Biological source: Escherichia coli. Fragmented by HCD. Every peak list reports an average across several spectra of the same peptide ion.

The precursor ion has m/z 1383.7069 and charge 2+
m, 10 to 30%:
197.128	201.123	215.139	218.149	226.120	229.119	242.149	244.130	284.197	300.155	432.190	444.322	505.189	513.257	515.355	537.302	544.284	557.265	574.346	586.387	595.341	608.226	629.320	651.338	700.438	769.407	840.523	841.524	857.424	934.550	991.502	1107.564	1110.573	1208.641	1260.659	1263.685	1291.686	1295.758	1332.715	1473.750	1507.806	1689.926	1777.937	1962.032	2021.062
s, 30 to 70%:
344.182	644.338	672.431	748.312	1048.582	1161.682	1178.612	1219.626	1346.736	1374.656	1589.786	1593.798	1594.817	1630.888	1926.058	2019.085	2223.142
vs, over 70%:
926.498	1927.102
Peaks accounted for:
- 218.149: y2
- 444.322: y4
- 515.355: y5
- 586.387: y6
- 700.438: y7
- 934.550: y9
- 1048.582: y10
- 1161.682: y11
- 1346.736: y13
- 1630.888: y16
- 1777.937: y17
- 1962.032: y19
- 2019.085: y20
- 505.189: b5
- 748.312: b8
- 201.123: y2-NH3
- 1374.656: prec-H2O 2+
- 226.120: int SGV-H2O
- 242.149: int GAL
- 244.130: int SGV
Sequences that fit:
1) MGMGQSGVGALFNGINALNAYNAALLAK, very strong
Modified residues: none
Calculated monoisotopic mass: 2765.3993 Da